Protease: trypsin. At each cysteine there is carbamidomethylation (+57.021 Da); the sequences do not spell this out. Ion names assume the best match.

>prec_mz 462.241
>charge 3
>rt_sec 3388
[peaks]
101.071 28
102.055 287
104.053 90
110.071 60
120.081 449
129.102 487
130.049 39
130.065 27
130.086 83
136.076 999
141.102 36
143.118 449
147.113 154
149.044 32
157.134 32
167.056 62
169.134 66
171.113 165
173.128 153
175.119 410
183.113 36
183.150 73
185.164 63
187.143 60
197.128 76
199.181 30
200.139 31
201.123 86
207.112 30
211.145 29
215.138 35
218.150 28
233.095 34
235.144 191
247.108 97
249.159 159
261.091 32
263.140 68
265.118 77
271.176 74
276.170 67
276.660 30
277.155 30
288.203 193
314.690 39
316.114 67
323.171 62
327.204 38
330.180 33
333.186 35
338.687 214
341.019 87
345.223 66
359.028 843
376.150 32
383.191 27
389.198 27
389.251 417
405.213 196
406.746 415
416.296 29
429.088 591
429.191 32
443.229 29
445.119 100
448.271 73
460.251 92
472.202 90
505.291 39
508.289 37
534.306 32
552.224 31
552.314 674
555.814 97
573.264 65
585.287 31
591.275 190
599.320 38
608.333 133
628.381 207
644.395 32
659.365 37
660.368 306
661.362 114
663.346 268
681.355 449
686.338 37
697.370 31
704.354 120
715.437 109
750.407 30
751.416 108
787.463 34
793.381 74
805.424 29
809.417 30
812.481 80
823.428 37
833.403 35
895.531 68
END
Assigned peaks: 175.119 y1 +R; 288.203 y2 +I; 389.251 y3 +T; 552.314 y4 +Y; 276.660 y4++; 681.355 y5 +E; 276.170 b2 +FK; 405.213 b3 +E; 591.275 b5 +EG; 704.354 b6 +I; 833.403 b7 +E; 271.176 y2-NH3; 534.306 y4-H2O; 663.346 y5-H2O; 573.264 b5-H2O; 316.114 int. EEG; 102.055 imm. E; 120.081 imm. F; 136.076 imm. Y
Possible sequences:
1. FKEEGIEYTIR, 0.99
Intensity explained: 39%
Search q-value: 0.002
Observed mass: 1383.701 Da
Order not fixed by the main ion series: F1-K2, E4-G5